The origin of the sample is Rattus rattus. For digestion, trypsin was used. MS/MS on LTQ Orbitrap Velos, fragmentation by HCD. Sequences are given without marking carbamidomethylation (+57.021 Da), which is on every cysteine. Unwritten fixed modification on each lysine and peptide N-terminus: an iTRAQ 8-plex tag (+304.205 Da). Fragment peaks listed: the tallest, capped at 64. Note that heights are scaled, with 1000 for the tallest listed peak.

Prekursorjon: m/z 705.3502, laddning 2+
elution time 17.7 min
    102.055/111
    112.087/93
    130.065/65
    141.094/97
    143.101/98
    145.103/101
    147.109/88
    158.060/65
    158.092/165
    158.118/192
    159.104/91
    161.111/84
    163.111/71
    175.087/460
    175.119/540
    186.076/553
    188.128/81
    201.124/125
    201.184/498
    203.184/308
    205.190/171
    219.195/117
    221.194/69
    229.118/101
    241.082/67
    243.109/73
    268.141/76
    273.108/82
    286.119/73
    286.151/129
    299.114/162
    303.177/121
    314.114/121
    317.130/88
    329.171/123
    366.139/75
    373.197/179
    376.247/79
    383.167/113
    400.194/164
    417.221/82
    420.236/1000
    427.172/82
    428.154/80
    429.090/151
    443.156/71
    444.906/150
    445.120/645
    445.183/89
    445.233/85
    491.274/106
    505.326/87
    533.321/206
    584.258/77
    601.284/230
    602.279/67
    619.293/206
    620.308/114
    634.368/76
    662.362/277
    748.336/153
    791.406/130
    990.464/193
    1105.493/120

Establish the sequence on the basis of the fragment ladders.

The precursor has m/z 705.3502 and charge 2+, which gives a neutral mass of 1408.686 Da.

y fragments, read from the C-terminus, starting with one water and one proton (19.018):
y1 175.119: +156.101 = R
y2 303.177: +128.058 = Q
y3 417.221: +114.044 = N
y 619.293: +202.072 = a gap, perhaps A + M, or D + S
y 748.336: +129.043 = E
y 990.464: +242.128 = a gap, perhaps E + L/I
Last y ion to MH+: 419.23 = D with the terminal +304.21

b-ion ladder, read starting at the N-terminus, from a single proton (1.007):
b1 420.236: +419.229 = D with the terminal +304.21
b2 533.321: +113.085 = L/I
b3 662.362: +129.041 = E
b4 791.406: +129.044 = E

Putting the steps together: DLEE[202.072]NQR. This is not a full sequence. Leu and Ile weigh the same, so both are written L.

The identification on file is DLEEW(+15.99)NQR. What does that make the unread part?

202.072 Da is W(+15.99), whose residues add up to 202.074.
The peptide's calculated mass is 1408.689 Da.

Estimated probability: 90%
Fragment assignments:
102.055 E immonium
112.087 R-17 immonium
158.092 y(1)-17
175.119 y(1)
286.151 y(2)-17
303.177 y(2)
400.194 y(3)-17
417.221 y(3)
420.236 b(1)
445.183 int W(+15.99)NQ
505.326 a(2)
533.321 b(2)
601.284 y(4)-18
602.279 y(4)-18 M+1
619.293 y(4)
620.308 y(4) M+1
634.368 a(3)
662.362 b(3)
748.336 y(5)
791.406 b(4)
990.464 y(7)